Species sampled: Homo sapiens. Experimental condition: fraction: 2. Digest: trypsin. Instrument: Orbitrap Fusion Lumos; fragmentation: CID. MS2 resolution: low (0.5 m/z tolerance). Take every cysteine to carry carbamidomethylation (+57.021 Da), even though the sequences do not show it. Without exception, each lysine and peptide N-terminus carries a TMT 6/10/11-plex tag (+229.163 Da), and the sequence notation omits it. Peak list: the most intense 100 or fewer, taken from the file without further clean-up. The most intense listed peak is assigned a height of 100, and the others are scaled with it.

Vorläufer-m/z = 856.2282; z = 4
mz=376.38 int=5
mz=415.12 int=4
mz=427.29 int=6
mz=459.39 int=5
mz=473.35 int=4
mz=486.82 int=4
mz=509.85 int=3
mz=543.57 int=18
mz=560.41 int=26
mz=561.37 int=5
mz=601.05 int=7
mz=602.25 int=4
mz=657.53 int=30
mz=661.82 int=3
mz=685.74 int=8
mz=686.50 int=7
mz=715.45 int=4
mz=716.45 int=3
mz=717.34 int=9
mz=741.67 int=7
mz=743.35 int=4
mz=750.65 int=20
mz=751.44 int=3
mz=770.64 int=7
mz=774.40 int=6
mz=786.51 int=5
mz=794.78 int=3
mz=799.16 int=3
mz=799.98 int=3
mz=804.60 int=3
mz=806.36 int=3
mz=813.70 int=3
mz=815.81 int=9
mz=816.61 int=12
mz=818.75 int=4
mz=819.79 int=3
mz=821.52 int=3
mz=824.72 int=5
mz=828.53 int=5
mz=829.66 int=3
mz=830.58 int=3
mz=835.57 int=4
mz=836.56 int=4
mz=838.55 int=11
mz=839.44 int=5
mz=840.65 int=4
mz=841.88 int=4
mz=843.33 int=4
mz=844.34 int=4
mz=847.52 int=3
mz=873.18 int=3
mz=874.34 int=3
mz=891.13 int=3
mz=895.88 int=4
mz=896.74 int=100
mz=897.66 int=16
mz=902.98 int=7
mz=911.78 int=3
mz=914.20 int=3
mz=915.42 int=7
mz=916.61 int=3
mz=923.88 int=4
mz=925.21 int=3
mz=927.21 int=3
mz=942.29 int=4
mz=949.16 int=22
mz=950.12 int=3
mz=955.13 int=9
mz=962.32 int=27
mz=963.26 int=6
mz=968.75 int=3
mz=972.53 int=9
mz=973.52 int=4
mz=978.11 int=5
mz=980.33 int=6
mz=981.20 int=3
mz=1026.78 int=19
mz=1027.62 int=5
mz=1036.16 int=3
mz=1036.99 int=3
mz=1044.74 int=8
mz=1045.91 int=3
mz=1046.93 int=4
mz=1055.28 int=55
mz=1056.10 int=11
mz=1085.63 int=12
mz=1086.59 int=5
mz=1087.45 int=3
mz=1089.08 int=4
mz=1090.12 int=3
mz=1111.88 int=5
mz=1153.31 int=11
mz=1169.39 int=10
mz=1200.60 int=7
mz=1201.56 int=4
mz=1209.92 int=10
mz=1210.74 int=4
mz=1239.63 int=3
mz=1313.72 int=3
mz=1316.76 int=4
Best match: ILQMAEGIDIGEMPSYDLVLSKPSK (prob. 0.99)
Cleavages seen: 12 of 24 | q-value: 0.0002 | Protein: NF-kappa-B-repressing factor (NKRF, O15226) | Residues the ladder does not order: I1-M4, E6-G7, D9-I10, P14-V19, S21-K22, P23-S24
Ions assigned: 376.38 y1 | 560.41 y3 | 896.74 y12++ | 962.32 y13++ | 1026.78 y14++ | 1055.28 y15++ | 1169.39 y17++ | 715.45 b4 | 786.51 b5 | 972.53 b7 | 1085.63 b8 | 1313.72 b10 | 657.53 b10++ | 750.65 b12++ | 815.81 b13++ | 1153.31 b19++ | 1209.92 b20++ | 561.37 y3 isotope | 973.52 b7 isotope | 1086.59 b8 isotope